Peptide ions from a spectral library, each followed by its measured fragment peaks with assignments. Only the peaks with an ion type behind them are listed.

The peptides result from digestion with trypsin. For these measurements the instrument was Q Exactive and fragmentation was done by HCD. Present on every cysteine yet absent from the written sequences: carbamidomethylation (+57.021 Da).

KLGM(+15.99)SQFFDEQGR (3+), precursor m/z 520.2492
120.081 100 imm F
141.102 2 b3-H2O++
175.119 16 y1
232.141 6 y2
322.166 3 b6-H2O++
331.170 4 b6++
343.171 3 y3-NH3
360.198 14 y3
376.172 2 y6++
382.245 4 b4-CH4SO
446.243 4 b4
471.229 4 y4-H2O
489.241 23 y4
533.272 4 b5
586.255 4 y5-H2O
587.246 2 y5-NH3
597.332 3 b6-CH4SO
604.266 58 y5
643.322 4 b6-H2O
644.313 5 b6-NH3
661.333 18 b6
744.406 6 b7-CH4SO
751.335 33 y6
791.375 5 b7-NH3
808.403 18 b7
898.405 13 y7
Probability: 99%

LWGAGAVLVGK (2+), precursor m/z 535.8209
84.081 7 imm K-NH3
86.097 100 imm L/I
129.102 10 y1-H2O
130.086 3 y1-NH3
147.112 5 y1
159.091 5 imm W
186.087 2 internal GAG
187.106 4 y2-NH3
204.134 3 y2
228.135 2 internal GAV
257.124 2 internal GAGA
272.175 11 a2
300.170 7 b2
303.203 3 y3
416.286 2 y4
470.765 3 y10-NH3++
771.471 19 y9
Probability: 99%

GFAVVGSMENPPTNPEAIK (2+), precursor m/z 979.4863
147.113 9 y1
205.097 14 b2
260.197 7 y2
276.134 37 b3
347.207 14 a4
375.202 33 b4
410.202 9 internal NPPT
446.276 8 a5
474.273 9 b5
557.330 26 y5
869.480 12 y8
878.403 17 b9
949.494 7 y9-NH3
966.525 100 y9
992.445 9 b10
1080.568 22 y10
1209.607 16 y11
1340.641 18 y12
1427.679 12 y13
1484.704 39 y14
1583.764 18 y15
Probability: 99%

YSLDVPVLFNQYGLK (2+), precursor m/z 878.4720
129.102 2 y1-H2O
136.076 12 imm Y
147.113 2 y1
169.133 3 internal VP-CO
173.128 2 internal SL-CO
187.108 3 internal DV-CO
197.128 4 internal VP
201.123 4 internal SL
215.102 4 internal DV
223.107 5 a2
229.118 3 internal LD
233.092 4 b2-H2O
251.102 12 b2
298.139 1 internal SLD-H2O
310.211 2 internal PVL
316.150 15 internal SLD
317.218 2 y3
328.186 2 internal LDV
346.176 8 b3-H2O
364.185 1 b3
415.219 9 internal SLDV
461.202 4 b4-H2O
479.213 31 b4
480.281 3 y4
550.287 12 a5
560.268 5 b5-H2O
578.281 8 b5
589.831 7 y10++
608.338 3 y5
639.361 1 y11++
675.335 2 b6
699.383 2 internal PVLFNQ
722.382 7 y6
788.417 1 y14-NH3++
869.450 10 y7
965.506 3 y8-NH3
982.534 11 y8
1081.604 4 y9
1161.635 4 y10-NH3
1178.656 100 y10
1277.727 5 y11
1392.757 6 y12
1505.834 1 y13
Probability: 99%

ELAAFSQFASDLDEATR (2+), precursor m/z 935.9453
157.133 6 internal LA-CO
175.119 22 y1
185.128 11 internal LA
191.117 6 internal AF-CO
201.087 5 internal EA
215.139 31 a2
216.098 11 internal SQ
219.114 7 internal AF
225.124 7 b2-H2O
235.108 5 internal FS
243.133 30 b2
256.166 7 internal LAA
276.167 8 y2
290.148 8 internal AAF
296.160 36 b3-H2O
314.171 46 b3
347.204 15 y3
357.213 5 a4
363.167 7 internal FSQ
367.197 33 b4-H2O
385.207 31 b4
434.205 6 internal AFSQ
476.247 23 y4
504.283 11 a5
514.267 13 b5-H2O
532.273 12 b5
591.270 17 y5
601.296 10 b6-H2O
619.311 6 b6
704.356 26 y6
729.360 8 b7-H2O
747.364 9 b7
819.384 22 y7
876.424 11 b8-H2O
894.434 9 b8
906.416 63 y8
947.453 12 b9-H2O
977.453 81 y9
1106.519 5 y10-H2O
1124.522 83 y10
1234.578 5 y11-H2O
1235.552 14 y11-NH3
1252.578 31 y11
1322.587 8 y12-NH3
1339.612 100 y12
1486.680 46 y13
1557.719 18 y14
1628.751 8 y15
Probability: 99%